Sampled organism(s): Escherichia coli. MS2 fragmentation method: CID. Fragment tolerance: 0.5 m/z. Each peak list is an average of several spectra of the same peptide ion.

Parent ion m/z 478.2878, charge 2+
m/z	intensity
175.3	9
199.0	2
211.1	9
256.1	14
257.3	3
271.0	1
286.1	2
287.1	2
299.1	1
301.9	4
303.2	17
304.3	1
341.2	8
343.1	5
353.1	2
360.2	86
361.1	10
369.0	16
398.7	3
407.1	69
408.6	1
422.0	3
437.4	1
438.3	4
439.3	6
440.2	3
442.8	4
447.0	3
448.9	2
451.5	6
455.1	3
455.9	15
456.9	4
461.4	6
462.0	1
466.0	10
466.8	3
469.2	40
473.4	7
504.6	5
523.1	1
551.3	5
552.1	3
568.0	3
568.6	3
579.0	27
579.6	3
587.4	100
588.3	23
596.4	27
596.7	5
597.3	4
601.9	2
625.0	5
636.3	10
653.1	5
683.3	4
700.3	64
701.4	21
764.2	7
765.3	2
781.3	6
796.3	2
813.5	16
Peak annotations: [(175.3, "y1"), (256.1, "b3"), (303.2, "y2"), (343.1, "y3-NH3"), (360.2, "y3"), (361.1, "y3 13C"), (407.1, "y7 2+"), (442.8, "y8 2+"), (469.2, "prec-H2O 2+"), (473.4, "y4"), (587.4, "y5"), (588.3, "y5 13C"), (596.4, "b6"), (636.3, "b7-NH3"), (683.3, "y6-NH3"), (700.3, "y6"), (701.4, "y6 13C"), (813.5, "y7")]
Top candidate: AAILNIGQR
Posterior probability: 99%
Other contenders: none close
PTMs: none
Monoisotopic mass: 954.5611 Da
Explained intensity: 71%
Protein match: NADH-quinone oxidoreductase subunit G (nuoG, P33602)
Residues whose order the peaks leave open: none